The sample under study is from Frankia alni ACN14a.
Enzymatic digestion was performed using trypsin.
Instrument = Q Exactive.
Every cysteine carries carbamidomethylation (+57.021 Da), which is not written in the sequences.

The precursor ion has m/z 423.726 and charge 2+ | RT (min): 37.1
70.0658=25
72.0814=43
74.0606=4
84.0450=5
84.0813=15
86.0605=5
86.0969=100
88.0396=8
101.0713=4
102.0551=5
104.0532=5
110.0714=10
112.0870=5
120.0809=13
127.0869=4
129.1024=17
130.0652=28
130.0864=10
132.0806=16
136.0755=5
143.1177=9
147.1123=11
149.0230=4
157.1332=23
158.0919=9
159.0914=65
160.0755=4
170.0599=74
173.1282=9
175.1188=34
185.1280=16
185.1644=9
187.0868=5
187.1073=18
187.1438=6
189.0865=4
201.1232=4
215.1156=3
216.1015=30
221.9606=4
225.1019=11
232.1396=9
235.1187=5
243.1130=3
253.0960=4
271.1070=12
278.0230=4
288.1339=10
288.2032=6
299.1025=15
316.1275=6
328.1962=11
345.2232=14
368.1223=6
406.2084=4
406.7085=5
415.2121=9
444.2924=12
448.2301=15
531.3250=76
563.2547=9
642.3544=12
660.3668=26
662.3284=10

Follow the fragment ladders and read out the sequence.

The precursor ion (m/z 423.726, charge 2+) has a neutral mass of 845.437 Da.

Here is the y series, read from the C-terminus and starting from water plus a proton (19.018):
y1 175.1188: +156.1010 = R
y2 232.1396: +57.0208 = G
y3 345.2232: +113.0836 = L/I
y4 444.2924: +99.0692 = V
y5 531.3250: +87.0326 = S
y6 660.3668: +129.0418 = E
What remains between the final y ion and the whole peptide (MH+)? 186.08 = W

Sequence matched: WESVLGR (theoretical mass 845.440 Da). These steps cannot tell L from I.

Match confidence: secure, 99%
Annotated peaks: 175.1188 = y1; 232.1396 = y2; 345.2232 = y3; 444.2924 = y4; 531.3250 = y5; 660.3668 = y6; 316.1275 = b2; 158.0919 = y1-NH3; 215.1156 = y2-NH3; 328.1962 = y3-NH3; 642.3544 = y6-H2O; 288.1339 = a2; 415.2121 = parent-NH3++; 187.1073 = int. SV; 72.0814 = imm V; 84.0450 = imm E-H2O; 86.0969 = imm L/I; 102.0551 = imm E; 112.0870 = imm R-NH3; 159.0914 = imm W